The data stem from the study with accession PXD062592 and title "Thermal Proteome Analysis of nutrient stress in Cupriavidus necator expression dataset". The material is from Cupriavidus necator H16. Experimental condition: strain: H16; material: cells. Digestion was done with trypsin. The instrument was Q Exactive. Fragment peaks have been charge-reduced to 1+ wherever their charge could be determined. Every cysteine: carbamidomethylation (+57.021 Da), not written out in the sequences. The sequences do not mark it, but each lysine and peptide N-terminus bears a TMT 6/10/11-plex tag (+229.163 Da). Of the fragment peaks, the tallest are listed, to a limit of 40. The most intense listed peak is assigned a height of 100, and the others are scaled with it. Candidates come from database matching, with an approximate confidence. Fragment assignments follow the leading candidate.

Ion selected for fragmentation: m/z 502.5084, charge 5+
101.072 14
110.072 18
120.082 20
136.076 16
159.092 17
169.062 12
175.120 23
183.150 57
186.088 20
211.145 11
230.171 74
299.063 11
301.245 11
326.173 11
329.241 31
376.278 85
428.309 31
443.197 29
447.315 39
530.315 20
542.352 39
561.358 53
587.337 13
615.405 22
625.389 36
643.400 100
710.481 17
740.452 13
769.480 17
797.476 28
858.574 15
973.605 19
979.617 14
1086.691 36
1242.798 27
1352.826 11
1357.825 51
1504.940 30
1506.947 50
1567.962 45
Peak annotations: y1 +K at 376.278 | y2 +A at 447.315 | y3 +N at 561.358 | y8 at 1242.798 | y9 +D at 1357.825 | y11 +PI at 1567.962 | b1 +V at 329.241 | b2 +V at 428.309 | b3 +N at 542.352 | b4 +T at 643.400 | b4-H2O at 625.389 | a1 at 301.245 | a4 at 615.405 | internal PI-CO at 183.150 | internal GQ at 186.088 | internal PI at 211.145 | internal PID at 326.173 | internal DGK at 530.315 | internal DGKG at 587.337 | internal PIDGK at 740.452 | internal PIDGKG at 797.476 | imm. Q at 101.072 | whole tag at 230.171
Interpretation: VVNTLGQPIDGKGPINAK
Est. probability: 99%
Not ruled out: none close
Formula: C104[13C]12H197N26[15N]3O31 | Theoretical neutral mass: 2507.5044 Da | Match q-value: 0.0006 | Protein: ATP synthase subunit alpha (atpA, Q0K5M5) | Position in protein: 107-124 | Organism: Cupriavidus necator | Neutral mass: 2507.506 Da | Residues the ladder does not order: L5-Q7, P8-I9, G11-I15